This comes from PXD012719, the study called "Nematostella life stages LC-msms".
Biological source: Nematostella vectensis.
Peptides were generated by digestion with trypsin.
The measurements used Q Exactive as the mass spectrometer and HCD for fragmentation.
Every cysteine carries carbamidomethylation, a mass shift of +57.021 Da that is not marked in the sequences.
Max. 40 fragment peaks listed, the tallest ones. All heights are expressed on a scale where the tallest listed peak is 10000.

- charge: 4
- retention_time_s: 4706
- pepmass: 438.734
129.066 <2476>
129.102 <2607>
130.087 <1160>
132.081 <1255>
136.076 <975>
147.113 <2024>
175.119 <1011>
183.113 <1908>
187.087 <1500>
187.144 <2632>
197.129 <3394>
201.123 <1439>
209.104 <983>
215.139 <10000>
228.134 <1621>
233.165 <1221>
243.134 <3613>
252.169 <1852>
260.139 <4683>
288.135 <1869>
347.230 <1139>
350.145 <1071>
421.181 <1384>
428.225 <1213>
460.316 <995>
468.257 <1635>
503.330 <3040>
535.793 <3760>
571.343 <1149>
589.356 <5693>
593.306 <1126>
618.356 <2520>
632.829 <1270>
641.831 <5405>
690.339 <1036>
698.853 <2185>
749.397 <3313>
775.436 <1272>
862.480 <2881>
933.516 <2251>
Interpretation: LEINPDHAIMDSLRK, probability 0.99
Monoisotopic mass: 1750.9036 Da
Matched intensity: 64%
Bonds covered: 11 of 14
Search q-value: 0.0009
From protein: Histidine kinase/HSP90-like ATPase domain-containing protein (NEMVEDRAFT_v1g178640, A7RJ66)
Cleavage: one end was not made by the enzyme
Order not fixed by the main ion series: L1-E2, S12-R14
Annotated peaks: 147.113 y(1)+; 503.330 y(4)+; 252.169 y(4)++; 618.356 y(5)+; 749.397 y(6)+; 862.480 y(7)+; 933.516 y(8)+; 535.793 y(9)++; 593.306 y(10)++; 641.831 y(11)++; 428.225 y(11)+++; 698.853 y(12)++; 243.134 b(2)+; 129.102 y(1)-H2O+; 130.087 y(1)-NH3+; 632.829 y(11)-H2O++; 690.339 y(12)-NH3++; 215.139 a(2)+; 183.113 internal SL-H2O; 201.123 internal SL; 209.104 internal HA; 228.134 internal IN; 350.145 internal PDH; 421.181 internal PDHA